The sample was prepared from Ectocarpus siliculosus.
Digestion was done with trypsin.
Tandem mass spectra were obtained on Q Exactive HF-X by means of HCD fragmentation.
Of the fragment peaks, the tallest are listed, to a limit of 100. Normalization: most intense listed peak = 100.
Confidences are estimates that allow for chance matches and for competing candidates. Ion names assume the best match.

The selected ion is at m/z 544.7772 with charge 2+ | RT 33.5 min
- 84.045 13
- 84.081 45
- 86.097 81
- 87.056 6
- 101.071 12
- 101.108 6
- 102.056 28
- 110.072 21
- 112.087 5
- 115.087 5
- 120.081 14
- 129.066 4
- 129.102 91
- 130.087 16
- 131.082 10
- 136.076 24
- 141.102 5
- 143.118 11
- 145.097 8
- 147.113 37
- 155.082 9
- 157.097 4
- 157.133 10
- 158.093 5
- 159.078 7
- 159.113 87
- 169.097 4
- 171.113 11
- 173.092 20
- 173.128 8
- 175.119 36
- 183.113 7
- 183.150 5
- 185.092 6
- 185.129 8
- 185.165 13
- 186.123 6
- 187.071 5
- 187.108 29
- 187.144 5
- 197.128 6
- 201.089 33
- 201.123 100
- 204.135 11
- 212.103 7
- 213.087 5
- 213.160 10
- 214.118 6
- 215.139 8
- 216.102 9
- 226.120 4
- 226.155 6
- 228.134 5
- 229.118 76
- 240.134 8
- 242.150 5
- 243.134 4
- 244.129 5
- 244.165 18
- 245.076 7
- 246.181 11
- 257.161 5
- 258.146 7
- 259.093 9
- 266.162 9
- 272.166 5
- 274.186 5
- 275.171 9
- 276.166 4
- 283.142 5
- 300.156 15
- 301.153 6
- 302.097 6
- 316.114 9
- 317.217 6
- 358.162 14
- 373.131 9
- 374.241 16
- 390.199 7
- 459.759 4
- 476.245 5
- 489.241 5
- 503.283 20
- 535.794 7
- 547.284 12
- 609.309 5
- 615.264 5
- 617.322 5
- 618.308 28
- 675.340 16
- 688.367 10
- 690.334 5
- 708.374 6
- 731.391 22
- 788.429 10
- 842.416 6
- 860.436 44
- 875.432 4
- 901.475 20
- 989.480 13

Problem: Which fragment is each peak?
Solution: y1 +K = 147.113 | y2 +V = 246.181 | y3 +A = 317.217 | y4 +G = 374.241 | y5 +E = 503.283 | y6 +D = 618.308 | y7 +I = 731.391 | y8 +E = 860.436 | y9 +E = 989.480 | b2 +VE = 229.118 | b3 +E = 358.162 | y1-H2O = 129.102 | y1-NH3 = 130.087 | y8-H2O = 842.416 | a2 = 201.123 | int. GAV = 228.134 | int. DEG = 302.097 | immonium E-H2O = 84.045 | immonium K-NH3 = 84.081 | immonium L/I = 86.097 | immonium K = 101.108 | immonium E = 102.056

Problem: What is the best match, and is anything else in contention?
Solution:
#1 VEEIDEGAVK | 99%
Likely co-fragmented peptide: SVGGVANLDQK/2 at m/z 544.29, with b2 = 187.108 | b3 = 244.129 | y2 = 275.171 | b4 = 301.153 | y3 = 390.199 | y5 = 617.322 | y6 = 688.367 | y9 = 901.475